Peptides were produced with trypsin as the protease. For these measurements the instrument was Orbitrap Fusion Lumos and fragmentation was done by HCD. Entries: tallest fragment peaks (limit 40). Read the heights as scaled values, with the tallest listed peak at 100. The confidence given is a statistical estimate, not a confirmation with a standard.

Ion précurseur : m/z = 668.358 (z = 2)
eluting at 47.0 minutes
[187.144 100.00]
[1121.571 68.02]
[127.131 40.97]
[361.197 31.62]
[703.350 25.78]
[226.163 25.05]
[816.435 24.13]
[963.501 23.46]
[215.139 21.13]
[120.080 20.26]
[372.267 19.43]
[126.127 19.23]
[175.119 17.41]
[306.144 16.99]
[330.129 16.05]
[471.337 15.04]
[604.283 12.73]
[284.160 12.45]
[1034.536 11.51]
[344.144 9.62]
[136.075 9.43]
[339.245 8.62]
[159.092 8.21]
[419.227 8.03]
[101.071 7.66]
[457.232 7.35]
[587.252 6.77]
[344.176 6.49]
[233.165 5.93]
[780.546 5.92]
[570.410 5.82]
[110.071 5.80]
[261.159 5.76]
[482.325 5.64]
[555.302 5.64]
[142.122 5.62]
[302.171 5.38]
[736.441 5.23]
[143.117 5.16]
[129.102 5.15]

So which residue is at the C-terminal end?
It is arginine (R).

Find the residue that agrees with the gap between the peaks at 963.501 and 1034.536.
It works out to 71.035, which fits alanine (A) (residue mass 71.037).

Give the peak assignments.
m/z 175.12: y1 +R
m/z 361.20: y2 +W
m/z 604.28: y4 +NE
m/z 703.35: y5 +V
m/z 816.44: y6 +L
m/z 963.50: y7 +F
m/z 1034.54: y8 +A
m/z 1121.57: y9 +S
m/z 215.14: b2 +TI
m/z 302.17: b3 +S
m/z 587.25: y4-NH3
m/z 284.16: b3-H2O
m/z 187.14: a2
m/z 233.17: FL-CO internal
m/z 261.16: FL internal
m/z 306.14: SAF internal
m/z 419.23: ISAF internal
m/z 120.08: Imm-F
m/z 159.09: Imm-W

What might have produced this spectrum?
TISAFLVNEWR
Estimated confidence: 99%
Competing matches: none found

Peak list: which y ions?
y1, y2, y4, y5, y6, y7, y8 and y9.

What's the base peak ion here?
The identity of the m/z 187.144 peak is a2: the first 2 residues (TI), charge 1+, minus CO.

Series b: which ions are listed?
b2 and b3.

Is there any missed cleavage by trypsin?
No missed sites.